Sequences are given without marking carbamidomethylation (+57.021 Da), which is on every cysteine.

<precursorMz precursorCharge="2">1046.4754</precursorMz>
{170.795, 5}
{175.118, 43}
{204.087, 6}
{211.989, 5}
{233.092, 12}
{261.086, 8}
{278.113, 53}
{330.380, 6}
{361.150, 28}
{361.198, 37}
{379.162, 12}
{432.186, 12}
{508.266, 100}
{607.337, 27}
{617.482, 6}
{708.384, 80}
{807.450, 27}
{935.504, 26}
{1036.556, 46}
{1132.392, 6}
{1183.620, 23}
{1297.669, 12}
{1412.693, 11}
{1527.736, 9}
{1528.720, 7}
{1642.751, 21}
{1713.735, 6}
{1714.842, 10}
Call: YNTADDDNFTQVTVFWR
Reliability: near certain
Chemical formula: C94H130N24O31
Calculated mass: 2090.9334 Da
Share of listed intensity explained: 90%
Residues whose order the peaks leave open: Y1-N2
Fragment ions: 175.118 y1, 261.086 b2-NH3, 278.113 b2, 361.150 b3-H2O, 361.198 y2, 379.162 b3, 432.186 b4-H2O, 508.266 y3, 607.337 y4, 708.384 y5, 807.450 y6, 935.504 y7, 1036.556 y8, 1183.620 y9, 1297.669 y10, 1412.693 y11, 1527.736 y12, 1642.751 y13, 1713.735 b15-H2O

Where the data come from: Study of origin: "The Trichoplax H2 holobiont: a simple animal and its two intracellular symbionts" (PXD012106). Origin (species): Trichoplax sp. H2. Experimental condition: material: whole animals. Digested with trypsin. The instrument was Q Exactive, and the fragmentation method was HCD.